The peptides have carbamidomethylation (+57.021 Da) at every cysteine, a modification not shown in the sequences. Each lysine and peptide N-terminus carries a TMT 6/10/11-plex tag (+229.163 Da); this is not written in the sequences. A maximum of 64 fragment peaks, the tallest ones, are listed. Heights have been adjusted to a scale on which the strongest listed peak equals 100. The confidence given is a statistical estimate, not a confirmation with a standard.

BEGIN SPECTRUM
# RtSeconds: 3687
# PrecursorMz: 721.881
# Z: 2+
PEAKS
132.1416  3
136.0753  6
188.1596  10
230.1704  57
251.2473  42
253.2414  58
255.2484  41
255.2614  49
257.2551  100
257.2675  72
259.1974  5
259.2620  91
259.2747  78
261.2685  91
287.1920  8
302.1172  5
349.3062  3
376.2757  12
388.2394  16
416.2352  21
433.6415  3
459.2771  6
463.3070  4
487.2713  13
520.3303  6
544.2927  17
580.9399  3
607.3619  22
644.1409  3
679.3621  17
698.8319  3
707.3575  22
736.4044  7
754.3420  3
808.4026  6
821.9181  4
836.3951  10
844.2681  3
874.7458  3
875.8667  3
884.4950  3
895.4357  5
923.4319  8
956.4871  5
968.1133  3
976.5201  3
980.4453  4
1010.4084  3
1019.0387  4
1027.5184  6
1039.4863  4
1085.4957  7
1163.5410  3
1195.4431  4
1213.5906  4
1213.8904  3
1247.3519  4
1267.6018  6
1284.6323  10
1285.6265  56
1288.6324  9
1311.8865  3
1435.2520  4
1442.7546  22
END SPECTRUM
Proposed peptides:
1. GEAGYESGSK [99%]
Modified residues: only the fixed ones | Molecular formula: C56[13C]8H101N13[15N]2O22 | Theoretical neutral mass: 1441.7455 Da | Backbone bonds with an ion: 9 of 9 | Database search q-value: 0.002 | From protein: Uncharacterized protein (MGAL_10B007857, A0A8B6DKJ4) | Protein positions: 136-145 | Organism: Mytilus galloprovincialis | Order not fixed by the main ion series: none
What each peak is:
136.0753 → Y immonium
230.1704 → intact tag
259.1974 → a1
287.1920 → b1
376.2757 → y1
388.2394 → a2
416.2352 → b2
459.2771 → a3
463.3070 → y2
487.2713 → b3
520.3303 → y3
544.2927 → b4
607.3619 → y4
679.3621 → a5
707.3575 → b5
736.4044 → y5
808.4026 → a6
836.3951 → b6
895.4357 → a7
923.4319 → b7
956.4871 → y7
980.4453 → b8
1027.5184 → y8
1442.7546 → p

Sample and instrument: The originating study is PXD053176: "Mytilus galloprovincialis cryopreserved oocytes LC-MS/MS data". Taxonomy: Mytilus galloprovincialis. The sample: material: oocytes; multiplexed conditions: seawater control, DMSO 1.5 M, ethylene glycol 1.5 M, each cryoprotectant with flash freezing or monitored slow freezing; fraction: 2. The digest was prepared with trypsin. The instrument was LTQ Orbitrap Elite.